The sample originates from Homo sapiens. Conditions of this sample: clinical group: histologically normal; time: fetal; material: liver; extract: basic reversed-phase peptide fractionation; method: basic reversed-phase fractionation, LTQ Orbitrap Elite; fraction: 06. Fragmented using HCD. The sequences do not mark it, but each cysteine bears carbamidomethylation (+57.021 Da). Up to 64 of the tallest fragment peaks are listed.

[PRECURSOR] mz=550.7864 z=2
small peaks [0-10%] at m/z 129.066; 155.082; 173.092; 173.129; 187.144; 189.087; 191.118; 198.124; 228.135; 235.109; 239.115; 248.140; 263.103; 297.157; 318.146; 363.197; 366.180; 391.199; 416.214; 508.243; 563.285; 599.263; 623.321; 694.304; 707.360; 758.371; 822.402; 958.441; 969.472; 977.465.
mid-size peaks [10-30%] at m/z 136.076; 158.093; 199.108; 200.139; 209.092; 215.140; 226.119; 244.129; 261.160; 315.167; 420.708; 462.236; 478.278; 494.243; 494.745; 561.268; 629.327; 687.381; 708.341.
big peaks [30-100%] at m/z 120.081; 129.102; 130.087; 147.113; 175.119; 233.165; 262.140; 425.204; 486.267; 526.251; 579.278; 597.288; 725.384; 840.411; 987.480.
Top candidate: LFDKATYDK 99%
Precursor mass error: +3.0 ppm
Intensity explained: 72%
Source protein: Small ribosomal subunit protein eS25 (RPS25, P62851)
Residues whose order the peaks leave open: none
Ion assignments: 120.08 = Imm-F | 129.10 = y1-H2O | 130.09 = y1-NH3 | 136.08 = Imm-Y | 147.11 = y1 | 155.08 = internal AT-H2O | 173.09 = internal AT | 200.14 = internal KA | 233.17 = a2 | 235.11 = internal FD-CO | 244.13 = y2-H2O | 261.16 = b2 | 262.14 = y2 | 263.10 = internal FD | 315.17 = internal DKA | 363.20 = y6^2+ | 391.20 = internal FDK | 416.21 = internal DKAT | 420.71 = y7^2+ | 425.20 = y3 | 462.24 = internal FDKA | 486.27 = b4-H2O | 494.24 = y8^2+ | 494.75 = y8^2+ isotope | 508.24 = y4-H2O | 526.25 = y4 | 579.28 = y5-H2O | 597.29 = y5 | 725.38 = y6 | 822.40 = b7-NH3 | 840.41 = y7 | 969.47 = y8-H2O | 987.48 = y8